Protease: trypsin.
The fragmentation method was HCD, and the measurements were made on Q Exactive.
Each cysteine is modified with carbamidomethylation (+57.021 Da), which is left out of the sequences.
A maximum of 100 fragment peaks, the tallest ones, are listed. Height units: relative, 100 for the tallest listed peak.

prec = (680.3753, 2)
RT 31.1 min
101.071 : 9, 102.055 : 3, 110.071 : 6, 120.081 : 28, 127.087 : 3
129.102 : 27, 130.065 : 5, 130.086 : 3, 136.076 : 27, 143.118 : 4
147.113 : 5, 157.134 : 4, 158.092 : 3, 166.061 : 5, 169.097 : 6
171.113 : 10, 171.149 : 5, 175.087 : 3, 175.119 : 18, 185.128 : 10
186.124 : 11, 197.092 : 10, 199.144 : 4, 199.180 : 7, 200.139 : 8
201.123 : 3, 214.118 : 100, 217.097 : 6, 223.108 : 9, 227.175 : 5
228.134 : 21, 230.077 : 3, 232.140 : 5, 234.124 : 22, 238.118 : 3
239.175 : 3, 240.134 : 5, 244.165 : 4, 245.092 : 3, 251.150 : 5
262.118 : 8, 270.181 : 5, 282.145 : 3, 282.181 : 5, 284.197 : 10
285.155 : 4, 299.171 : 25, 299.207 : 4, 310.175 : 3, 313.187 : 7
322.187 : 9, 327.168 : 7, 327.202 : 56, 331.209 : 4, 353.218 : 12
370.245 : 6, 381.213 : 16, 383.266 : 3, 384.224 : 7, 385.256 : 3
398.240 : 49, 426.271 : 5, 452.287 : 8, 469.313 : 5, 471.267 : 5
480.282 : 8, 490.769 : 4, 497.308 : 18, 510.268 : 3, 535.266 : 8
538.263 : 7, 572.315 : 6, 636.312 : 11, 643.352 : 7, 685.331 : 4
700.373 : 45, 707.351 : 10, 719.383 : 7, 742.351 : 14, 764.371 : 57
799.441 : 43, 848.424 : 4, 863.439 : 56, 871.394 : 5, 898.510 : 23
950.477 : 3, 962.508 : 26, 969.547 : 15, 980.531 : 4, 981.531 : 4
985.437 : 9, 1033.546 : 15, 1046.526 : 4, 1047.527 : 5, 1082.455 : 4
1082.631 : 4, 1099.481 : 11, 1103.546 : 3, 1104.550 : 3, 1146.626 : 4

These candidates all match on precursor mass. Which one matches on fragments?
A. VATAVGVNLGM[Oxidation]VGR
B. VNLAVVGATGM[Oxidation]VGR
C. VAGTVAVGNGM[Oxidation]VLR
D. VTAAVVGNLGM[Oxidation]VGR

B. Matched b and y fragment ions: 5 for A, 15 for B, 3 for C and 5 for D.

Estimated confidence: almost certain
Assignments: 175.12 -> y1 +R, 232.14 -> y2 +G, 331.21 -> y3 +V, 535.27 -> y5 +GM[Oxidation], 636.31 -> y6 +T, 707.35 -> y7 +A, 764.37 -> y8 +G, 863.44 -> y9 +V, 962.51 -> y10 +V, 1033.55 -> y11 +A, 1146.63 -> y12 +L, 214.12 -> b2 +VN, 327.20 -> b3 +L, 398.24 -> b4 +A, 497.31 -> b5 +V, 158.09 -> y1-NH3, 471.27 -> y5-CH4SO, 572.32 -> y6-CH4SO, 643.35 -> y7-CH4SO, 700.37 -> y8-CH4SO, 799.44 -> y9-CH4SO, 898.51 -> y10-CH4SO, 969.55 -> y11-CH4SO, 1082.63 -> y12-CH4SO, 197.09 -> b2-NH3, 310.18 -> b3-NH3, 381.21 -> b4-NH3, 480.28 -> b5-NH3, 186.12 -> a2, 299.21 -> a3, 370.25 -> a4, 469.31 -> a5, 143.12 -> internal AV-CO, 157.13 -> internal LA-CO, 171.11 -> internal AV, 171.15 -> internal VV-CO, 185.13 -> internal LA, 199.14 -> internal VV, 200.14 -> internal NL-CO, 228.13 -> internal NL, 270.18 -> internal AVV, 284.20 -> internal LAV, 299.17 -> internal NLA, 383.27 -> internal LAVV